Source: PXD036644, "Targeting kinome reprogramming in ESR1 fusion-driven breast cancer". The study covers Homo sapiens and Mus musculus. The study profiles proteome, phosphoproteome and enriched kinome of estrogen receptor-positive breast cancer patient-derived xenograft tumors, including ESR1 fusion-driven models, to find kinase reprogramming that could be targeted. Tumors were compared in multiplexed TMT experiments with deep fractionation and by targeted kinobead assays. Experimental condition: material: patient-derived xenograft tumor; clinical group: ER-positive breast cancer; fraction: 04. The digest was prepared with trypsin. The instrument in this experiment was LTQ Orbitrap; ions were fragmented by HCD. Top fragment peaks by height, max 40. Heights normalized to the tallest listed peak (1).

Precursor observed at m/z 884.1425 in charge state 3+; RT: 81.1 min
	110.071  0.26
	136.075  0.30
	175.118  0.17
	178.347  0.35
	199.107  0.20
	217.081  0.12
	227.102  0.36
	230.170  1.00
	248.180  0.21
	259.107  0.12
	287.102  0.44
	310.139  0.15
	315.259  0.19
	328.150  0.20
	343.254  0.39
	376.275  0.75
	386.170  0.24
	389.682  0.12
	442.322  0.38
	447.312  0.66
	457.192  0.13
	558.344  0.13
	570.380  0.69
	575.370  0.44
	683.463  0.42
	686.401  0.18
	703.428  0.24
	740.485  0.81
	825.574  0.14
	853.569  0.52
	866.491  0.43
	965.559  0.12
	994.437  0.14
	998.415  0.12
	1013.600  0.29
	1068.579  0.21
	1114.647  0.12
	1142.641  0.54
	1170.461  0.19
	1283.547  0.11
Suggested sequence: [+229.1629]-IVQLGLC[+57.0215]EPETSEVYQQAK[+229.1629]
Match probability: 99%
PTMs: a TMT 6/10/11-plex tag on the N-terminus, carbamidomethylation on C7 and a TMT 6/10/11-plex tag on K19
Formula: C111[13C]8H194N26[15N]2O37S
Theoretical neutral mass: 2649.4089 Da
Intensity explained: 79%
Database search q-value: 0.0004
From protein: Apoptotic protease-activating factor 1 (APAF1, O14727)
Location: 563-581
Peptide ends: one end was not made by the enzyme
Residues whose order the peaks leave open: P9-E13
Peak identities: 136.075 = immonium Y, 199.107 = internal-EP-CO, 217.081 = internal-SE, 227.102 = internal-EP, 230.170 = cleaved tag, 310.139 = internal-PET-H2O, 315.259 = a1, 328.150 = internal-PET, 343.254 = b1, 376.275 = y1, 442.322 = b2, 447.312 = y2, 457.192 = internal-EPET, 558.344 = y3-NH3, 570.380 = b3, 575.370 = y3, 683.463 = b4, 686.401 = y4-NH3, 703.428 = y4, 740.485 = b5, 825.574 = a6, 853.569 = b6, 866.491 = y5, 965.559 = y6, 1013.600 = b7, 1114.647 = a8, 1142.641 = b8